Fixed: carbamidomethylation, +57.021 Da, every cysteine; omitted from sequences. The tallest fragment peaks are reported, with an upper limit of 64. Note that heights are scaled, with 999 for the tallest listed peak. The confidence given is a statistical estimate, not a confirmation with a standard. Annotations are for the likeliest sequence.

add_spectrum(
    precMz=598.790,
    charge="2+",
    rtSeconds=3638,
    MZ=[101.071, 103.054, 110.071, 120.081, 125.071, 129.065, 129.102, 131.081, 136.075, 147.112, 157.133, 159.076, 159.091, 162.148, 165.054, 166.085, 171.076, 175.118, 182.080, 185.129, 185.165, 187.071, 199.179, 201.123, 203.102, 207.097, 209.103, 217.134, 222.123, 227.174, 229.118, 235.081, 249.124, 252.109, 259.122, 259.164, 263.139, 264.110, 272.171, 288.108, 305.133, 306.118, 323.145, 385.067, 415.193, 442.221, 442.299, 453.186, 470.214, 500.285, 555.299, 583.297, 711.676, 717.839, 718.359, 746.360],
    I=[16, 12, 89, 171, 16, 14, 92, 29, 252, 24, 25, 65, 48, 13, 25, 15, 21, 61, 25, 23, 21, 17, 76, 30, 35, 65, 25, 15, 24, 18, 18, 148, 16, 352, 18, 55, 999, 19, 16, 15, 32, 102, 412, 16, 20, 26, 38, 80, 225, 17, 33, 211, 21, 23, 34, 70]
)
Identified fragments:
| m/z | ion |
|---|---|
| 166.09 | y1 |
| 263.14 | y2 |
| 252.11 | b2 |
| 323.15 | b3 |
| 470.21 | b4 |
| 583.30 | b5 |
| 746.36 | b6 |
| 235.08 | b2-NH3 |
| 305.13 | b3-H2O |
| 306.12 | b3-NH3 |
| 453.19 | b4-NH3 |
| 442.22 | a4 |
| 555.30 | a5 |
| 209.10 | HA internal |
| 110.07 | H immonium |
| 120.08 | F immonium |
| 136.08 | Y immonium |
Match: NHAFLYSTPF, confident
PTMs: none
Intensity explained: 74%
Protein match: Uncharacterized protein (HMPREF9195_00920, A0AA87NTH5)
Residues: 474-483
Precursor neutral mass: 1195.565 Da
Termini: one end was not made by the enzyme

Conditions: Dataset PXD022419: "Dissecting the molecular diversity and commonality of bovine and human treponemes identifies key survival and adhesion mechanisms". Recorded for this sample: material: cell pellet. Digestion: trypsin. Acquisition instrument: Q Exactive.